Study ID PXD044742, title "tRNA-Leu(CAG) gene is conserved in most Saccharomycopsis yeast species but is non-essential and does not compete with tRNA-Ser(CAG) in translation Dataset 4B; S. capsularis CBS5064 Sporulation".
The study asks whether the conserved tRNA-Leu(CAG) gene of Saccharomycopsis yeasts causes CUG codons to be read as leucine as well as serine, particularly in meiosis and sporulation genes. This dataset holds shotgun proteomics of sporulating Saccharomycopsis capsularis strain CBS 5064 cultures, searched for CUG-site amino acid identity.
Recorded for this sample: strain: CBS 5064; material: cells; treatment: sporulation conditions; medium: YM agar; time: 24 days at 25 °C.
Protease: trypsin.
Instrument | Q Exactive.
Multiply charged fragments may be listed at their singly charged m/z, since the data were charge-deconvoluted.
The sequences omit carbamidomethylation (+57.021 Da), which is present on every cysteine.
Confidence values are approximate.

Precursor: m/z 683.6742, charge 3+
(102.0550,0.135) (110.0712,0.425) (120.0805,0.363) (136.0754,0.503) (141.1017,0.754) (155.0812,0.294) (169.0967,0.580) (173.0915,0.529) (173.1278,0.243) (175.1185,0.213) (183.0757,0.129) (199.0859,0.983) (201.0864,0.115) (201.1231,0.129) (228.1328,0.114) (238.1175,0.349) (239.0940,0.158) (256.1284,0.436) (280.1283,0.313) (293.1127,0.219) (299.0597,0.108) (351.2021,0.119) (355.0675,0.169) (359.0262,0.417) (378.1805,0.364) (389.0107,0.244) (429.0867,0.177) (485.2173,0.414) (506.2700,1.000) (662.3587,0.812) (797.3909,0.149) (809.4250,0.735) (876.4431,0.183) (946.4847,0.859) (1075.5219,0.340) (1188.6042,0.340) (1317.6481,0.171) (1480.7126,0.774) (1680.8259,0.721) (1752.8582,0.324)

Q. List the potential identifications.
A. EAPASIYELEHFGVPFSR (near certain)

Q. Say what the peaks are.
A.
a1: 102.0550
imm. H: 110.0712
imm. F: 120.0805
imm. Y: 136.0754
internal AP-CO: 141.1017
internal AP: 169.0967
a2: 173.0915
internal SI-CO: 173.1278
y1: 175.1185
b2-H2O: 183.0757
b2: 201.0864
internal SI: 201.1231
internal PAS-H2O: 238.1175
internal PAS: 256.1284
b3-H2O: 280.1283
internal YE: 293.1127
y4: 506.2700
y6: 662.3587
y13²⁺: 797.3909
y7: 809.4250
y15²⁺: 876.4431
y8: 946.4847
y9: 1075.5219
y10: 1188.6042
y11: 1317.6481
y12: 1480.7126
y14: 1680.8259

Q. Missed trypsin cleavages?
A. The peptide contains none.

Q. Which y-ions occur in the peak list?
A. y1, y4, y6, y7, y8, y9, y10, y11, y12, y13, y14 and y15.

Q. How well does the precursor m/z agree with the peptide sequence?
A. The calculated value is m/z 683.6741, and the resulting error is +0.2 ppm.

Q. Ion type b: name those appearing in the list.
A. b2.